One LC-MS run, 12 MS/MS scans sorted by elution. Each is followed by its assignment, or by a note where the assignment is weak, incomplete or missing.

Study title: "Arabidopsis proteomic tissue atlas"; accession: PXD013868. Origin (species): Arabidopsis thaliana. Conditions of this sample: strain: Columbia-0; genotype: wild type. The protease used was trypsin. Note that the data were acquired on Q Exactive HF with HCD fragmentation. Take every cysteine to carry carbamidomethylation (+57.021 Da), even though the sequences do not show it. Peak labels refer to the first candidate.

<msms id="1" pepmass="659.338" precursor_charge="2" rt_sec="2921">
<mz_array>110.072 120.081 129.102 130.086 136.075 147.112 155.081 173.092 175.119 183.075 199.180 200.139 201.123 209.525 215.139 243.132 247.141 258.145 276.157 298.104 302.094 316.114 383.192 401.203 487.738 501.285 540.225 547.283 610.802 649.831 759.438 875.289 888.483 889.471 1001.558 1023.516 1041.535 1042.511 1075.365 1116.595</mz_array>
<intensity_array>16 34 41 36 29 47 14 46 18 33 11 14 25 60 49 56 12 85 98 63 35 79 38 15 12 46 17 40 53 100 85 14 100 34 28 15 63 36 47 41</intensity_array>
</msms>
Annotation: 147.112 y1 +K | 276.157 y2 +E | 547.283 y4 +RD | 759.438 y6 +VI | 888.483 y7 +E | 1001.558 y8 +L | 501.285 y8 2+ | 1116.595 y9 +D | 316.114 b3 +EAD | 1041.535 b9 | 129.102 y1-H2O | 130.086 y1-NH3 | 258.145 y2-H2O | 183.075 b2-H2O | 298.104 b3-H2O | 540.225 b5-H2O | 1023.516 b9-H2O | 173.092 a2 | 649.831 p-H2O 2+ | 215.139 internal LE-CO | 243.132 internal LE
Putative IDs:
#1 EADLEVIRDEK at M+1, probability 99%
Bond coverage: 7 of 10

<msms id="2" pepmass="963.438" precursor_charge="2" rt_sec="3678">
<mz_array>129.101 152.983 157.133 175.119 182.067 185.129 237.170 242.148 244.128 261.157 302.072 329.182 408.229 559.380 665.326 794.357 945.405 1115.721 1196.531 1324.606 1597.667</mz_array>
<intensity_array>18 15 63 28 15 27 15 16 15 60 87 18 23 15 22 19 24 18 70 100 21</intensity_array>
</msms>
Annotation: 261.157 y2 +NK | 408.229 y3 +F | 665.326 y5 +EQ | 794.357 y6 +Q[+0.9840] | 1196.531 y10 | 1324.606 y12 +GA | 1597.667 y15 +GSE | 185.129 b2 +AI | 242.148 b3 +G | 329.182 b4 +S | 129.101 y1-H2O | 244.128 y2-NH3 | 157.133 a2
Putative IDs:
#1 AIGSGSEGADSSLQ[+0.9840]EQFNK, probability 90%
Bond coverage: 9 of 18

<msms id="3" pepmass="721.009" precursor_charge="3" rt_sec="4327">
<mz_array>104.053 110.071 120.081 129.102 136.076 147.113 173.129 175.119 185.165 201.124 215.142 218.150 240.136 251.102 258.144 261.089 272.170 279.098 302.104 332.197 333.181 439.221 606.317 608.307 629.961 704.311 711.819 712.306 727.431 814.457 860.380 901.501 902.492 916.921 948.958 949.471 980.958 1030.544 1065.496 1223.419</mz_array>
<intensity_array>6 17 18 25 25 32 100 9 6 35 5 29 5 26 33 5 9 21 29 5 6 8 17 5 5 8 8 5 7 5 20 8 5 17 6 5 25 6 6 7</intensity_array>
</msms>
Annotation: 147.113 y1 +K | 332.197 y3 +GQ | 608.307 y5 +FE | 1065.496 y10 | 860.380 y16 2+ | 916.921 y17 2+ +L | 980.958 y19 2+ +GA | 201.124 b2 +SL | 258.144 b3 +G | 129.102 y1-H2O | 948.958 y19-CH4SO 2+ | 240.136 b3-H2O | 173.129 a2 | 104.053 imm M | 110.071 imm H | 120.081 imm F
Putative IDs:
#1 SLGALAM[+15.9949]VHAEN[+0.9840]GDAVFEGQK, probability 80%

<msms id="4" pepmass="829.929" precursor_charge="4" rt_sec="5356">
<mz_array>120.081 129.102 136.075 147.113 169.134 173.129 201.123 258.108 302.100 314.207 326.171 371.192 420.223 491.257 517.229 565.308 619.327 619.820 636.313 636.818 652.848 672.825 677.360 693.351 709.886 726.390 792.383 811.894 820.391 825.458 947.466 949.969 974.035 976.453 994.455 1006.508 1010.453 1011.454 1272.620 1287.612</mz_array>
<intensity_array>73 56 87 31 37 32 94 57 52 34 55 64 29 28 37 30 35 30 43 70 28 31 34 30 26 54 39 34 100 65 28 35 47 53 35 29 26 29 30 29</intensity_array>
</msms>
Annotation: 147.113 y1 +K | 726.390 y7 | 825.458 y8 +V | 652.848 b11 2+ | 129.102 y1-H2O | 201.123 y2-NH3 | 947.466 b17-NH3 2+ | 120.081 imm F | 136.075 imm Y
Putative IDs:
#1 FSINGKPIYHFLGTSTFSEYTVVHSGQVAK at M+2, probability 55%

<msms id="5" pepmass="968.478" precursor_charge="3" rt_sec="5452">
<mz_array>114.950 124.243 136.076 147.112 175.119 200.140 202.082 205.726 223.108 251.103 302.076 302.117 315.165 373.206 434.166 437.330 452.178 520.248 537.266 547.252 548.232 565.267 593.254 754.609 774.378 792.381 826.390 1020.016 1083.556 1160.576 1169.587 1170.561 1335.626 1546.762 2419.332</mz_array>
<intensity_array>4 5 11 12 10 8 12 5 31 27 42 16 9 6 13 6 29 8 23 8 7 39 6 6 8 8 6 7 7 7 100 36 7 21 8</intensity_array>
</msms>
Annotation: 147.112 y1 +K | 1546.762 y14 | 1020.016 y18 2+ | 1169.587 y21 2+ +PTT | 251.103 b2 +SY | 452.178 b4 +SN | 565.267 b5 +I | 1160.576 y21-H2O 2+ | 434.166 b4-H2O | 547.252 b5-H2O | 548.232 b5-NH3 | 223.108 a2 | 537.266 a5 | 202.082 internal SN | 315.165 internal SNI | 136.076 imm Y
Putative IDs:
#1 SYSNIPTTSYELPDGQTLEIGADRFK at M+1, probability 60%

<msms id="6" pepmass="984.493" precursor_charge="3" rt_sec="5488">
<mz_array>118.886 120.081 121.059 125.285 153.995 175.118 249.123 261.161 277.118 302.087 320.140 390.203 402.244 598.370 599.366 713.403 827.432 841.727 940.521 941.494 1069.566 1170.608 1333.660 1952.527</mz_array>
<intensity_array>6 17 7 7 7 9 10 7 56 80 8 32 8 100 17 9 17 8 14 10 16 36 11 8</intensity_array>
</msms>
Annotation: 175.118 y1 +R | 402.244 y3 +VQ | 598.370 y5 +PV | 713.403 y6 +D | 827.432 y7 +N | 940.521 y8 +L | 1069.566 y9 +E | 1170.608 y10 +T | 1333.660 y11 +Y | 277.118 b2 +FE | 390.203 b3 +L | 249.123 a2 | 261.161 internal LF | 120.081 imm F
Putative IDs:
#1 FELFINKHELCNAYTELNDPVVQR at M+2, probability 85%
Bond coverage: 11 of 23

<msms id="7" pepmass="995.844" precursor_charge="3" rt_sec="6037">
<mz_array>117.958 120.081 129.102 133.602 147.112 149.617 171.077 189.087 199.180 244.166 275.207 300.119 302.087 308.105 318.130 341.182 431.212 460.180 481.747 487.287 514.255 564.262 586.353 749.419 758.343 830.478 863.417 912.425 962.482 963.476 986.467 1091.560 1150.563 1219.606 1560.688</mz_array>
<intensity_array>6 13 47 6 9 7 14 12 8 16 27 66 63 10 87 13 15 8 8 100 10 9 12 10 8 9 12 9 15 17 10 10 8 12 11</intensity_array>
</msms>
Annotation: 147.112 y1 +K | 275.207 y2 +K | 487.287 y4 +PD | 586.353 y5 +V | 749.419 y6 +Y | 1091.560 y9 +ENV | 308.105 b2 +FC | 564.262 b4 +KQ | 863.417 b7 +EGL | 962.482 b8 +V | 481.747 b8 2+ | 129.102 y1-H2O | 830.478 y7-H2O | 341.182 internal PDK | 120.081 imm F
Putative IDs:
#1 FCKQEGLVLLADEVYQENVYVPDKK at M+1, probability 90%
Bond coverage: 10 of 24

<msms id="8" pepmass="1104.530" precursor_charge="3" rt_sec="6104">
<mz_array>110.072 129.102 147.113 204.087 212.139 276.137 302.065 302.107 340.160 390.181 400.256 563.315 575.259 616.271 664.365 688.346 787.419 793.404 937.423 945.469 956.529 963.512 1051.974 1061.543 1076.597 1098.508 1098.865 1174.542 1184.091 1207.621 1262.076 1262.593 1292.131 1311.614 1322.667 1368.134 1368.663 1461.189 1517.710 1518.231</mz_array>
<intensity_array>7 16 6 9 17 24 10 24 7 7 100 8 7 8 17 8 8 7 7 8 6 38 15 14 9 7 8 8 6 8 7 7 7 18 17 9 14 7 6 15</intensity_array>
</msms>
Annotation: 147.113 y1 +K | 400.256 y4 +PGV | 563.315 y5 +Y | 664.365 y6 +T | 793.404 y7 +E | 963.512 y9 +GL | 1076.597 y10 +L | 1207.621 y11 +M | 1322.667 y12 +D | 1262.076 y22 2+ | 1311.614 y23 2+ +V | 1368.134 y24 2+ +I | 1517.710 y27 2+ +NNA | 276.137 b2 +M[+15.9949]K | 390.181 b3 +N | 575.259 b5 +NA | 688.346 b6 +I | 787.419 b7 +V | 1368.663 b12 | 1051.974 b18 2+ | 129.102 y1-H2O | 212.139 b2-CH4SO | 110.072 imm H
Putative IDs:
#1 M[+15.9949]KNNAIVCNIGHFDN[+0.9840]EIDMLGLETYPGVK at M+2, probability 80%
#2 M[+15.9949]KNNAIVCN[+0.9840]IGHFDNEIDMLGLETYPGVK at M+2, probability 10%

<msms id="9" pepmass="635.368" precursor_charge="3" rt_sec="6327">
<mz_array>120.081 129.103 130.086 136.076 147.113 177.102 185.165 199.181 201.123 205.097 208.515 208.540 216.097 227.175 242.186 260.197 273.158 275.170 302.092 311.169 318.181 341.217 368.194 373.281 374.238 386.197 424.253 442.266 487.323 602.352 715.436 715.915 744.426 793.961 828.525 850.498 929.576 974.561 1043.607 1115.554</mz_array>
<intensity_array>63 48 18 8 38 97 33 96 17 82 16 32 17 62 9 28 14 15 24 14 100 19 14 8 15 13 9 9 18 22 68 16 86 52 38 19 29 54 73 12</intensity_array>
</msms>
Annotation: 147.113 y1 +K | 260.197 y2 +I | 373.281 y3 +I | 974.561 y8 | 715.915 y13 2+ | 744.426 y14 2+ +G | 793.961 y15 2+ +V | 850.498 y16 2+ +L | 205.097 b2 +GF | 318.181 b3 +L | 129.103 y1-H2O | 130.086 y1-NH3 | 242.186 y2-H2O | 177.102 a2 | 199.181 internal II-CO | 201.123 internal SL | 216.097 internal GAS | 227.175 internal II | 120.081 imm F
Putative IDs:
#1 GFLVGGASLKPEFIDIIK, probability 90%
Bond coverage: 8 of 17; From protein: Triosephosphate isomerase, cytosolic (CTIMC, P48491); Position in protein: 229-246; Peptide ends: one end was not made by the enzyme

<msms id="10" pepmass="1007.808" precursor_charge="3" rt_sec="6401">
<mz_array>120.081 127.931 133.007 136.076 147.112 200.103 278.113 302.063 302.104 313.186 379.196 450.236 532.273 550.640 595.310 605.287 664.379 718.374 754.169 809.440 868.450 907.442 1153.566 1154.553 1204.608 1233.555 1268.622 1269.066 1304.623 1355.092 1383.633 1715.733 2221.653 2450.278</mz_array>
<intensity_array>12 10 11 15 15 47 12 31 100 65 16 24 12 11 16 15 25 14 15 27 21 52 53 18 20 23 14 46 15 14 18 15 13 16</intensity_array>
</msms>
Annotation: 147.112 y1 +K | 605.287 y6 | 718.374 y7 +I | 1233.555 y23 2+ | 1269.066 y24 2+ +A | 1355.092 y26 2+ +TA | 200.103 b2 +QA | 313.186 b3 +I | 595.310 b7-H2O | 136.076 imm Y
Putative IDs:
#1 QAITAAGTGCMAALDAEHYLQ[+0.9840]EIGSQEGK, probability 65%
#2 QAITAAGTGCMAALDAEHYLQEIGSQEGK at M+1, probability 10%
Either deamidation, or the instrument picked a heavier isotope.

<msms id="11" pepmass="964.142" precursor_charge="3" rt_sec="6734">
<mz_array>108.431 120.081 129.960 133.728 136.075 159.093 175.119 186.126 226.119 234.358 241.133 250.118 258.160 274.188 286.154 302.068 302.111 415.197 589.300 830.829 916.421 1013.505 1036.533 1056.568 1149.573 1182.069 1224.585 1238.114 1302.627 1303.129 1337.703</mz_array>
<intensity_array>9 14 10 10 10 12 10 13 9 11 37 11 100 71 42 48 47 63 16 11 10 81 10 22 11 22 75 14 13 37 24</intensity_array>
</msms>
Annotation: 175.119 y1 +R | 274.188 y2 +V | 1013.505 y9 | 1238.114 y22 2+ | 1302.627 y23 2+ +E | 286.154 b2 +WV | 415.197 b3 +E | 258.160 a2 | 120.081 imm F | 159.093 imm W | 1303.129 y23 2+ 13C
Putative IDs:
#1 WVEIGNSGMFRPEM[+15.9949]LLPMGLPEDVR at M+1, probability 35%
#2 WVEIGNSGM[+15.9949]FRPEMLLPMGLPEDVR at M+1, probability 25%
The doubt is over which residue is modified.

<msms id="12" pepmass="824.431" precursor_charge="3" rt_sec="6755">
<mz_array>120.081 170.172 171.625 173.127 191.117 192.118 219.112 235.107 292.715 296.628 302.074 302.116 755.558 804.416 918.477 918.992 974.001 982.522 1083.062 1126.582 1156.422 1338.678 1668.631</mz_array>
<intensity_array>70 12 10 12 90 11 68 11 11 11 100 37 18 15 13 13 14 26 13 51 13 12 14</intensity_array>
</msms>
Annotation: 1338.678 y11 | 804.416 y13 2+ +LR | 918.477 y15 2+ +EV | 1083.062 y18 2+ +SLQ[+0.9840] | 1126.582 y19 2+ +S | 219.112 b2 +AF | 974.001 y16-H2O 2+ | 191.117 a2 | 235.107 internal FS | 120.081 imm F
Putative IDs:
#1 AFSSLQ[+0.9840]EVLRPQGFIEYISER at M+1, probability 60%
#2 AFSSLQEVLRPQGFIEYISER at M+2, probability 30%
Either deamidation, or the instrument picked a heavier isotope.